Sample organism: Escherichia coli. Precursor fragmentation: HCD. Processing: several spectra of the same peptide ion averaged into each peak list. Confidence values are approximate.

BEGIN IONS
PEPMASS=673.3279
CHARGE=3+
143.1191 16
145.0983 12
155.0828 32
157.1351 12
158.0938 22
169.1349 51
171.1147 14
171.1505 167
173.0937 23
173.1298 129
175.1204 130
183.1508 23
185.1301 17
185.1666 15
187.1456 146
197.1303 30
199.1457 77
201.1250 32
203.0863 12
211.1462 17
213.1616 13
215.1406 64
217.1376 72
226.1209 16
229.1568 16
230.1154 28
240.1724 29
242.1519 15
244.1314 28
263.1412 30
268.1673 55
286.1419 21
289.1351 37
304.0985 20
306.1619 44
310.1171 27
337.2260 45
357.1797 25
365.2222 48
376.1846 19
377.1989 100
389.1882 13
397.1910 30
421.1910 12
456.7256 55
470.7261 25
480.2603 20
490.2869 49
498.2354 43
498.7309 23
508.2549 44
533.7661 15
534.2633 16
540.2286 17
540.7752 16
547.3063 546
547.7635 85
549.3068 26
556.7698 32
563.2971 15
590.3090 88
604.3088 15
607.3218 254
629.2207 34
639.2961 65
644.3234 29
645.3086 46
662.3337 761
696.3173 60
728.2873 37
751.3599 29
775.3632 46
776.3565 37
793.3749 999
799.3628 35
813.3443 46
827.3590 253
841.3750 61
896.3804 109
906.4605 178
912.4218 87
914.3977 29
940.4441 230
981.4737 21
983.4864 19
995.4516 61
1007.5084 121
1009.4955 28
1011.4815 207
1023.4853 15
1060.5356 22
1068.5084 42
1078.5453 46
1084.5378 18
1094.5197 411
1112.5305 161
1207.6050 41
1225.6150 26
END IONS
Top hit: VVGDHMGMLATIMN(deam)GLAMR
Probability: 99%
Modifications: deamidation on N14
Matched intensity: 74%
Bond coverage: 15 of 18
Residues whose order the peaks leave open: G3-H5
Peaks accounted for: 143.1191 (internal GL-CO), 145.0983 (internal AT-CO), 155.0828 (internal AT-H2O), 157.1351 (internal LA-CO), 158.0938 (y1-NH3), 171.1147 (internal GL), 171.1505 (a2), 173.0937 (internal AT), 175.1204 (y1), 185.1301 (internal LA), 187.1456 (internal TI-CO), 197.1303 (internal TI-H2O), 199.1457 (b2), 203.0863 (internal AM), 215.1406 (internal TI), 242.1519 (internal GLA), 286.1419 (internal N(deam)GL), 289.1351 (y2-NH3), 304.0985 (internal MN(deam)G), 306.1619 (y2), 310.1171 (internal GDH), 357.1797 (internal N(deam)GLA), 377.1989 (y3), 397.1910 (y7++), 470.7261 (b9++), 480.2603 (a5), 490.2869 (y4), 508.2549 (b5), 547.3063 (y5), 547.7635 (b11-H2O++), 556.7698 (b11++), 604.3088 (b12-H2O++), 639.2961 (b6), 645.3086 (y6-NH3), 662.3337 (y6), 696.3173 (b7), 793.3749 (y7), 799.3628 (a8), 827.3590 (b8), 906.4605 (y8), 940.4441 (b9), 983.4864 (a10), 1007.5084 (y9), 1009.4955 (prec++), 1011.4815 (b10), 1060.5356 (y10-H2O), 1078.5453 (y10), 1084.5378 (a11), 1094.5197 (b11-H2O), 1112.5305 (b11), 1207.6050 (b12-H2O), 1225.6150 (b12)